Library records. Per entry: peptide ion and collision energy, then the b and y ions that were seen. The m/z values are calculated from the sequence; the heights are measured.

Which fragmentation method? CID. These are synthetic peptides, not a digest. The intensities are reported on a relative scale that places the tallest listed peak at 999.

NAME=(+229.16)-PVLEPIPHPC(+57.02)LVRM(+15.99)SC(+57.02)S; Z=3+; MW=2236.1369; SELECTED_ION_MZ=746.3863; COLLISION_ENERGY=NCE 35
mz|rel_int|Annotation
426.291|80|b(2)
514.720|40|y(8)(2+)
539.375|120|b(3)
556.837|440|b(8)(2+)
563.246|400|y(9)(2+)
605.363|80|b(9)(2+)
631.776|160|y(10)(2+)
656.249|160|y(5)
668.418|919|b(4)
680.302|759|y(11)(2+)
685.379|120|b(10)(2+)
755.317|40|y(6)
765.471|120|b(5)
785.370|440|y(13)(2+)
791.455|120|b(12)(2+)
868.402|120|y(7)
869.505|80|b(13)(2+)
878.555|999|b(6)
906.434|40|y(15)(2+)
943.023|200|b(14)(2+)
986.539|40|b(15)(2+)
1112.667|200|b(8)
1125.485|440|y(9)
END

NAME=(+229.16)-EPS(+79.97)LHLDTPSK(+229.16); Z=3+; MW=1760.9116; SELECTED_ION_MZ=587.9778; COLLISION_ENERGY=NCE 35
mz|rel_int|Annotation
188.642|10|y(1)(2+)
280.684|30|y(3)(2+)
331.208|70|y(4)(2+)
359.213|150|b(1)
376.276|360|y(1)
388.721|310|y(5)(2+)
437.207|140|b(5)(2+)
445.263|300|y(6)(2+)
456.266|30|b(2)
463.308|50|y(2)
493.749|210|b(6)(2+)
513.793|70|y(7)(2+)
551.263|390|b(7)(2+)
560.361|999|y(3)
570.335|380|y(8)(2+)
601.786|110|b(8)(2+)
623.264|20|b(3)
650.313|20|b(9)(2+)
653.834|120|y(9)(2+)
661.408|300|y(4)
693.829|40|b(10)(2+)
702.360|110|y(10)(2+)
776.435|370|y(5)
873.407|30|b(5)
889.519|130|y(6)
END

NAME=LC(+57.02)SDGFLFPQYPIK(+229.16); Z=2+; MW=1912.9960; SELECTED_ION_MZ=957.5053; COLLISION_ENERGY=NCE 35
mz|rel_int|Annotation
376.276|100|y(1)
476.181|20|b(4)
489.360|30|y(2)
586.413|230|y(3)
617.873|10|y(8)(2+)
680.271|50|b(6)
719.918|20|y(10)(2+)
749.476|100|y(4)
777.432|20|y(11)(2+)
793.355|70|b(7)
820.948|20|y(12)(2+)
877.534|70|y(5)
900.963|20|y(13)(2+)
940.423|350|b(8)
974.587|999|y(6)
1037.476|10|b(9)
1121.656|270|y(7)
1165.535|20|b(10)
1234.740|70|y(8)
1328.598|70|b(11)
1438.830|10|y(10)
1538.735|20|b(13)
END

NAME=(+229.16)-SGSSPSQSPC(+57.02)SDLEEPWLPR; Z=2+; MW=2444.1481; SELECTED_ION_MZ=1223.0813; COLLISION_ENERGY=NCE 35
mz|rel_int|Annotation
374.224|10|b(2)
385.256|20|y(3)
461.256|50|b(3)
548.288|190|b(4)
571.335|30|y(4)
645.341|30|b(5)
668.388|809|y(5)
701.327|20|y(11)(2+)
732.373|80|b(6)
749.853|60|y(12)(2+)
797.430|320|y(6)
860.431|330|b(7)
926.473|140|y(7)
947.463|350|b(8)
949.441|40|y(16)(2+)
992.957|40|y(17)(2+)
1036.473|20|y(18)(2+)
1039.557|999|y(8)
1044.516|30|b(9)
1154.584|80|y(9)
1204.547|440|b(10)
1241.616|60|y(10)
1291.579|30|b(11)
1401.647|40|y(11)
1406.606|679|b(12)
1498.699|569|y(12)
1519.690|80|b(13)
1585.732|240|y(13)
1648.732|320|b(14)
1713.790|20|y(14)
1777.775|400|b(15)
1800.822|40|y(15)
1897.875|190|y(16)
1984.907|60|y(17)
END

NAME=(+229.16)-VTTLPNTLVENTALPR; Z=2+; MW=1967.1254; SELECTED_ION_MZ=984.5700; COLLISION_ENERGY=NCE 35
mz|rel_int|Annotation
329.239|120|b(1)
385.256|10|y(3)
430.286|120|b(2)
456.293|20|y(4)
531.334|320|b(3)
557.341|20|y(5)
644.418|390|b(4)
662.865|10|y(12)(2+)
671.383|160|y(6)
800.426|80|y(7)
855.514|30|b(6)
899.495|80|y(8)
956.561|30|b(7)
1012.579|60|y(9)
1069.646|70|b(8)
1113.626|50|y(10)
1168.714|80|b(9)
1227.669|50|y(11)
1297.756|80|b(10)
1324.722|999|y(12)
1411.799|20|b(11)
1437.806|150|y(13)
1512.847|10|b(12)
1538.854|120|y(14)
1583.884|30|b(13)
1639.901|270|y(15)
1696.968|50|b(14)
1794.021|10|b(15)
END

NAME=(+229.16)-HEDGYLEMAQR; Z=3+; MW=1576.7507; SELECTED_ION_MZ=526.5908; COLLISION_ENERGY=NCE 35
mz|rel_int|Annotation
175.119|110|y(1)
248.639|210|b(2)(2+)
253.131|20|y(4)(2+)
303.178|120|y(2)
306.153|150|b(3)(2+)
317.652|40|y(5)(2+)
334.664|150|b(4)(2+)
367.229|70|b(1)
374.215|599|y(3)
416.195|969|b(5)(2+)
455.726|60|y(7)(2+)
472.737|819|b(6)(2+)
484.237|80|y(8)(2+)
496.272|90|b(2)
505.255|889|y(4)
537.259|709|b(7)(2+)
541.750|30|y(9)(2+)
602.779|280|b(8)(2+)
606.272|40|y(10)(2+)
611.299|60|b(3)
634.298|999|y(5)
638.297|180|b(9)(2+)
668.320|150|b(4)
702.327|90|b(10)(2+)
747.382|330|y(6)
831.383|579|b(5)
910.445|20|y(7)
944.468|80|b(6)
967.467|30|y(8)
1073.510|30|b(7)
END

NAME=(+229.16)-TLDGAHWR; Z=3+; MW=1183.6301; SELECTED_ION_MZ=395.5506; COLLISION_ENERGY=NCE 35
mz|rel_int|Annotation
175.119|50|y(1)
249.632|440|y(3)(2+)
285.151|70|y(4)(2+)
313.662|999|y(5)(2+)
331.218|30|b(1)
361.198|250|y(2)
371.175|100|y(6)(2+)
412.727|70|b(6)(2+)
427.717|10|y(7)(2+)
444.302|80|b(2)
498.257|200|y(3)
505.766|30|b(7)(2+)
559.329|470|b(3)
569.294|10|y(4)
616.350|110|b(4)
626.316|20|y(5)
687.387|120|b(5)
END

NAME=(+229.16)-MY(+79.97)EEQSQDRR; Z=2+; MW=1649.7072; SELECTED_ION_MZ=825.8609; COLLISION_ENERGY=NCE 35
mz|rel_int|Annotation
331.220|400|y(2)
361.211|60|b(1)
446.247|20|y(3)
524.244|30|y(8)(2+)
574.306|30|y(4)
604.240|50|b(2)
645.759|30|y(9)(2+)
661.338|80|y(5)
733.283|210|b(3)
738.805|170|b(9)(2+)
789.396|200|y(6)
862.326|290|b(4)
918.439|100|y(7)
990.384|120|b(5)
1047.481|30|y(8)
1205.475|40|b(7)
1290.511|40|y(9)
1320.502|999|b(8)
1476.603|140|b(9)
END

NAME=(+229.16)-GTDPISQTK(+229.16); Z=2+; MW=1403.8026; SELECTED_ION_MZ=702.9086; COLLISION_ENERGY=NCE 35
mz|rel_int|Annotation
376.276|60|y(1)
388.239|30|b(2)
477.323|50|y(2)
503.266|999|b(3)
559.816|10|y(8)(2+)
600.319|20|b(4)
605.382|30|y(3)
692.414|80|y(4)
713.403|30|b(5)
805.498|10|y(5)
902.551|999|y(6)
928.494|10|b(7)
1017.578|20|y(7)
1029.541|20|b(8)
END